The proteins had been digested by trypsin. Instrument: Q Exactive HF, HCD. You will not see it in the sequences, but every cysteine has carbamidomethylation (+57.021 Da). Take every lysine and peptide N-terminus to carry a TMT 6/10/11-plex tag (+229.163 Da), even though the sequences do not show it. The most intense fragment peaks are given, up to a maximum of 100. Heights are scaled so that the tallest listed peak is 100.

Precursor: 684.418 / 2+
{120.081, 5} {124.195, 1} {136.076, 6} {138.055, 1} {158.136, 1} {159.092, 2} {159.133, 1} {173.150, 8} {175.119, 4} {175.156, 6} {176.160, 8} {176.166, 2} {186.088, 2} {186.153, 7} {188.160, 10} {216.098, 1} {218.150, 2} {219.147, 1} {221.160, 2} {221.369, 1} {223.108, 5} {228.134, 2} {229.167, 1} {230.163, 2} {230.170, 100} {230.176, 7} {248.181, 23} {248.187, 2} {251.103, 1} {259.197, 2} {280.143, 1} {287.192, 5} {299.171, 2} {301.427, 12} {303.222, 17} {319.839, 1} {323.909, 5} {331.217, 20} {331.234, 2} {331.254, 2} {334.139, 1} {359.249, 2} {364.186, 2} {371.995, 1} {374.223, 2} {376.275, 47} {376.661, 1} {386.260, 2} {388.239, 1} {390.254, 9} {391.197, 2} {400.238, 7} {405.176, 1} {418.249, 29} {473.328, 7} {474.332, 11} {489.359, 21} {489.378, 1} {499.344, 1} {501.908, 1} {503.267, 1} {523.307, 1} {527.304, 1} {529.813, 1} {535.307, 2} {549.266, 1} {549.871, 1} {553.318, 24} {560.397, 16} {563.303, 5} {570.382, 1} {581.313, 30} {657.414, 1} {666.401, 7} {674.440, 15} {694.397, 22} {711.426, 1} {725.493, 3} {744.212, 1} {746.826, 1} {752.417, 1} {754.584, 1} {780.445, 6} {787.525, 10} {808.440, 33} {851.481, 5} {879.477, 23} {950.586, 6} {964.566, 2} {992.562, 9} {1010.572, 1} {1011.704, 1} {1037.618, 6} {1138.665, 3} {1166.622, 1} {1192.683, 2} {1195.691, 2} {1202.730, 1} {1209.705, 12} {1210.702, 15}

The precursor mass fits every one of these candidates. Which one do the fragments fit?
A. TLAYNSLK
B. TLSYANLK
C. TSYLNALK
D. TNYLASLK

C
The counts of b and y ions that match are 6 for A, 8 for B, 14 for C and 6 for D.

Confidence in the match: confident, 99%
Fragment matches:
136.076	immonium Y
186.088	internal NA
223.108	internal SY-CO
228.134	internal LN
230.170	tag ion
251.103	internal SY
299.171	internal LNA
303.222	a1
331.217	b1
359.249	y1-NH3
364.186	internal SYL
376.275	y1
390.254	a2
391.197	internal YLN
400.238	b2-H2O
418.249	b2
489.359	y2
553.318	a3
560.397	y3
563.303	b3-H2O
581.313	b3
657.414	y4-NH3
666.401	a4
674.440	y4
694.397	b4
780.445	a5
787.525	y5
808.440	b5
851.481	a6
879.477	b6
950.586	y6
964.566	a7
992.562	b7
1037.618	y7